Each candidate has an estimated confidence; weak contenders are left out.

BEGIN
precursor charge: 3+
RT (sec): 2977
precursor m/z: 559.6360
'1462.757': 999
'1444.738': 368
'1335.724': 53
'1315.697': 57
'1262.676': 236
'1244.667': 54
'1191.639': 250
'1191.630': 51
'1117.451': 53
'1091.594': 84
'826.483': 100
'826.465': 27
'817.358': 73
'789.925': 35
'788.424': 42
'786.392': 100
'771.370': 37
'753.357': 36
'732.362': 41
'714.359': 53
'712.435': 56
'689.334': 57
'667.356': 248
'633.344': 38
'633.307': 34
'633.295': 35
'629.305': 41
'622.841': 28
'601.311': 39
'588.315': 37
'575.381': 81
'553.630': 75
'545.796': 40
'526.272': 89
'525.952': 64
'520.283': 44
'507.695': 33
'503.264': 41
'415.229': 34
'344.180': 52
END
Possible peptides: {"TLEAATTYNHTLITK": "high"}
Molecular formula: C74H121N19O25 | Calculated mass: 1675.8781 Da | Precursor error: +4.8 ppm | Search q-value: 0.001 | Protein: Minor capsid protein (A0A6M4B9U3) | Protein positions: 136-150 | Neutral mass: 1675.886 Da
Ions assigned: 575.381: y5; 712.435: y6; 826.483: y7; 545.796: y9^2+; 1191.639: y10; 1262.676: y11; 667.356: y12^2+; 1462.757: y13; 788.424: y14^2+; 525.952: y14^3+; 344.180: b3; 1244.667: y11-18; 622.841: y11-18^2+; 1315.697: y12-18; 1444.738: y13-18; 553.630: p-18^3+

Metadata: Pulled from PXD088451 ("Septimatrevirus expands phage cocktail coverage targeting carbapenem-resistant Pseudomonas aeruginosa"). Septimatrevirus and Pbunavirus phages were isolated and characterized for host range against carbapenem-resistant Pseudomonas aeruginosa, cytotoxicity and cocktail stability. Proteomics was used to characterize a purified phage preparation (virion proteins); a single run is deposited. For digestion, trypsin was used. The instrument used was timsTOF HT.